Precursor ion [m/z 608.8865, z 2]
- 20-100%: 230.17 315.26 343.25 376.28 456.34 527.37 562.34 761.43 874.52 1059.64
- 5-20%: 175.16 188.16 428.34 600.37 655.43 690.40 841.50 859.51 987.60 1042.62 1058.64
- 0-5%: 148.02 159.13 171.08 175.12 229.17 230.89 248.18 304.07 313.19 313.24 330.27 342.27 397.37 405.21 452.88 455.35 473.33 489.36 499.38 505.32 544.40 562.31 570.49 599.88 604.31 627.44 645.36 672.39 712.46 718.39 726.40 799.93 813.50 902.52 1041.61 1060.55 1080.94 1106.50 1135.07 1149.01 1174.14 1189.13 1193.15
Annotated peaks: 376.28 y1 +K(tmt) | 505.32 y2 +E | 562.34 y3 +G | 690.40 y4 +Q | 761.43 y5 +A | 874.52 y6 +I | 343.25 b1 +(tmt)-I | 456.34 b2 +I | 527.37 b3 +A | 655.43 b4 +Q | 712.46 b5 +G | 841.50 b6 +E | 672.39 y4-H2O | 315.26 a1 | 428.34 a2 | 499.38 a3 | 627.44 a4 | 813.50 a6 | 599.88 precursor-H2O(2+) | 600.37 precursor-NH3(2+) | 313.19 int(IAQ) | 230.17 cleaved tag
Candidates, best first:
1) (tmt)-IIAQGEK(tmt) [0.99]
Modified residues: a TMT 6/10/11-plex tag on the N-terminus and a TMT 6/10/11-plex tag on K7 | Precursor error: -0.7 ppm | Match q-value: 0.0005 | Organism: Mus musculus | Neutral mass: 1215.758 Da | Order taken from the database: none

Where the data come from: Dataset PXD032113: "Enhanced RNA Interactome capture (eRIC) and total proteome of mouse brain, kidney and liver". The analysed material came from Mus musculus. Sample conditions: strain: C57BL/6J; genotype: wild type. Digestion was done with trypsin. MS/MS acquired on Orbitrap Fusion Lumos.